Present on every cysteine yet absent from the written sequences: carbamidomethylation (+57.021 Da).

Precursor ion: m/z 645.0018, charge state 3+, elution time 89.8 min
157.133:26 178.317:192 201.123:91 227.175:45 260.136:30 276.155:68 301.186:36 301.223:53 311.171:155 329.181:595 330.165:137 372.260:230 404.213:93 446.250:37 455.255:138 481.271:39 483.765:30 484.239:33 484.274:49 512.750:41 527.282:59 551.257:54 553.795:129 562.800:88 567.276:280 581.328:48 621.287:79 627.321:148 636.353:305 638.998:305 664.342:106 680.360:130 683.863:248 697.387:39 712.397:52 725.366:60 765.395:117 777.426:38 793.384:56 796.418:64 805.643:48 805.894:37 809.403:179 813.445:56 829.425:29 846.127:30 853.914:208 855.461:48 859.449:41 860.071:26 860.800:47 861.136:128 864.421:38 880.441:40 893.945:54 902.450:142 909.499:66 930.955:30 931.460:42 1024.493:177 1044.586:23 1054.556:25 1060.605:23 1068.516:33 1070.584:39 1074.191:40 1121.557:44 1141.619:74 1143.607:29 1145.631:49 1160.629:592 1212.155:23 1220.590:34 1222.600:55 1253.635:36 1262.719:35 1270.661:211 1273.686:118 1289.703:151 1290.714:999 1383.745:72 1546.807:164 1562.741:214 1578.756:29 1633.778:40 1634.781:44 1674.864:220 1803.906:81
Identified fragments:
276.155	y2
404.213	y3
567.276	y4
680.360	y5
809.403	y6
880.441	y7
484.239	y8^2
1024.493	y9
512.750	y9^2
725.366	y13^2
1578.756	y14
853.914	y16^2
260.136	z2
551.257	z4
664.342	z5
793.384	z6
864.421	z7
1121.557	z10
1222.600	z11
1562.741	z14
1633.778	z15
902.450	z17^2
227.175	b2
484.274	b5
581.328	b6
796.418	b8
909.499	b9
1253.635	b13
301.223	c3
372.260	c4
712.397	c7
813.445	c8
1070.584	c11
1141.619	c12
1270.661	c13
1383.745	c14
1546.807	c15
1674.864	c16
1803.906	c17
1634.781	z15+H
638.998	precursor-H2O^3
311.171	internal NTL-H2O
329.181	internal NTL
Candidate: LLGAEPNTLGSAELYQEK
Reliability: fair
Alternative assignments: LIGAEPNTLGSAELYQEK (speculative)
These differ only by I and L, which have the same mass.
Measured neutral mass: 1931.984 Da

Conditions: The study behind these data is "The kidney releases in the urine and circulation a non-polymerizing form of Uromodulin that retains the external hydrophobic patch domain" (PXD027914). The sample: organism: Homo sapiens; method: Orbitrap Fusion Lumos, trypsin digest, EThcD. The peptides result from digestion with trypsin. Peptide fragmentation: EThcD.